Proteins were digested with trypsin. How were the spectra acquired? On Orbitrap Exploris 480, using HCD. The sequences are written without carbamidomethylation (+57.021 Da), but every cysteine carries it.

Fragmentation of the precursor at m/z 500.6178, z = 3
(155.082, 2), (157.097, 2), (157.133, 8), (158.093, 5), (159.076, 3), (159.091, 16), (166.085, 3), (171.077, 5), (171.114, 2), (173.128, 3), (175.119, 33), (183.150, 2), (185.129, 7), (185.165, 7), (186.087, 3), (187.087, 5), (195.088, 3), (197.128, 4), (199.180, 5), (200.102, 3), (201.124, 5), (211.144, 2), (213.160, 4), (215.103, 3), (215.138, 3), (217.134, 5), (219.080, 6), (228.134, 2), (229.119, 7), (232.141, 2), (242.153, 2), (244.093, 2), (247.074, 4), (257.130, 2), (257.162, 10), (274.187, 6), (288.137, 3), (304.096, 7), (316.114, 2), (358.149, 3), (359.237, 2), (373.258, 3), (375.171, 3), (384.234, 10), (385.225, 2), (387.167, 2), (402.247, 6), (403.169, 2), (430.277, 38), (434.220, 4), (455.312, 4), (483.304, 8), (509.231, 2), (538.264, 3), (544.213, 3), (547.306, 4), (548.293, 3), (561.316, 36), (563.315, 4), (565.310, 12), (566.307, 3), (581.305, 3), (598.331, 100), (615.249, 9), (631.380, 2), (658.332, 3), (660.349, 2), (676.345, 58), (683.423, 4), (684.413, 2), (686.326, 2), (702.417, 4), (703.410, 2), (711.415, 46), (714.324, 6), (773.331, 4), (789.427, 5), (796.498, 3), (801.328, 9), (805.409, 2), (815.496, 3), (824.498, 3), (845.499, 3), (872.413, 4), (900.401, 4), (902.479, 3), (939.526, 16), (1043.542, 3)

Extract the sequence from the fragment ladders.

The precursor, m/z 500.6178 with charge state 3+, has neutral mass 1498.832 Da.

y ions: C-terminus first, starting mass water plus a proton (19.018):
y1 175.119: +156.101 = R
y2 274.187: +99.068 = V
y3 373.258: +99.071 = V
y4 430.277: +57.019 = G
y5 561.316: +131.039 = M
y6 676.345: +115.029 = D
y7 789.427: +113.082 = L/I
What is left from the last y ion to MH+: 710.41 = a gap, left open

Start at 1.007 (a proton) and follow the b series from the N-terminus:
b(n) 384.234: +383.227 = a gap, left open
b(n) 483.304: +99.070 = V
b(n) 598.331: +115.027 = D
b(n) 711.415: +113.084 = L/I
b(n) 824.498: +113.083 = L/I
b(n) 939.526: +115.028 = D

Result: [383.227]VDLLDMGVVR, incomplete where a mass is shown. L is written for L/I.

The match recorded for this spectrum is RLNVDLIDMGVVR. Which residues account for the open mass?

RLN accounts for the 383.227 gap (calc. 383.228).
Total: 1498.829 Da calculated, 1498.832 Da from the precursor.

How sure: 99%
Peaks accounted for:
- b5, 598.331
- y6, 676.345
- b6, 711.415
- y4, 430.277
- y5, 561.316
- y1, 175.119
- b8, 939.526
- b3, 384.234
- y2-17, 257.162
- b4, 483.304
- internal DMG, 304.096
- internal DL, 229.119
- internal DM-28, 219.080
- y2, 274.187
- internal DL-28, 201.124
- y7, 789.427
- y1-17, 158.093
- a6, 683.423
- a4, 455.312
- internal DM, 247.074
- internal MGV, 288.137
- y3, 373.258
- y6-18, 658.332
- a7, 796.498
- b7, 824.498
- internal VD, 215.103
- b5-17, 581.305
- internal LN, 228.134
- b4^2, 242.153
- internal GV, 157.097